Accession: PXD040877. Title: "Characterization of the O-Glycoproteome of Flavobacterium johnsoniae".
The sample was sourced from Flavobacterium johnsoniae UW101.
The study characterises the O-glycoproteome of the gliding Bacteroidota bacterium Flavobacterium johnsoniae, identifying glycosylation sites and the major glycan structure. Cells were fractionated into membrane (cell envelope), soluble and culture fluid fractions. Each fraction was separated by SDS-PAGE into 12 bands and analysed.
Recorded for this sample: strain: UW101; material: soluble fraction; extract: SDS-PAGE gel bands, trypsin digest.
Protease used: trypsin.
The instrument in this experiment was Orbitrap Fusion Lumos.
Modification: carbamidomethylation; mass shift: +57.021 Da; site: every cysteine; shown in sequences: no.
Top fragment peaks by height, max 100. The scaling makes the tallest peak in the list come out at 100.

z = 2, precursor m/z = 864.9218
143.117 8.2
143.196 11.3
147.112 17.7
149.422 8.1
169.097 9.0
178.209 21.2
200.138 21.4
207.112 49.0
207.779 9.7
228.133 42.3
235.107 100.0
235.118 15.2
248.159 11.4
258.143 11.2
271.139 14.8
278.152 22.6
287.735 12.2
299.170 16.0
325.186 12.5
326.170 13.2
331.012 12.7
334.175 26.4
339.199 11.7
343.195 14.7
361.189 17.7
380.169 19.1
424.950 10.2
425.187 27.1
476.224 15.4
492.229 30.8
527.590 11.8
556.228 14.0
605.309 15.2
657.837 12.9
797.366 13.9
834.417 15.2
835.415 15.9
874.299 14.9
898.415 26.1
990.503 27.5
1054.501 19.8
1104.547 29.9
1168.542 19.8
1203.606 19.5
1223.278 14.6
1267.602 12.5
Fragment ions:
147.112,y1
207.112,a2
235.107,b2
258.143,int(GVT)
271.139,int(VNG)
278.152,y2
299.170,int(AVQ)
325.186,int(TQL-H2O)
334.175,b3
343.195,int(TQL)
361.189,y3-CH4SO
425.187,y3
492.229,y4-CH4SO
556.228,y4
605.309,y5-CH4SO
797.366,y6
834.417,y7-CH4SO
835.415,y7-CH4SO isotope
898.415,y7
990.503,y9-CH4SO
1054.501,y9
1104.547,y10-CH4SO
1168.542,y10
1267.602,y11
Leading candidate: YAVQVNGVTQLMM[+15.9949]MK (confidence 85%); alternatively YAVQVNGVTQLMMM[+15.9949]K (confidence 5%)
These differ only in where the modification sits.
PTMs: oxidation on M13 | Bonds covered: 11 of 14 | Source protein: Adenylosuccinate synthetase (purA, A5FHR3) | Taxon: Flavobacterium johnsoniae | Neutral mass: 1727.829 Da | Stretches of unproven order: Y1-A2, G7-V8, Q10-L11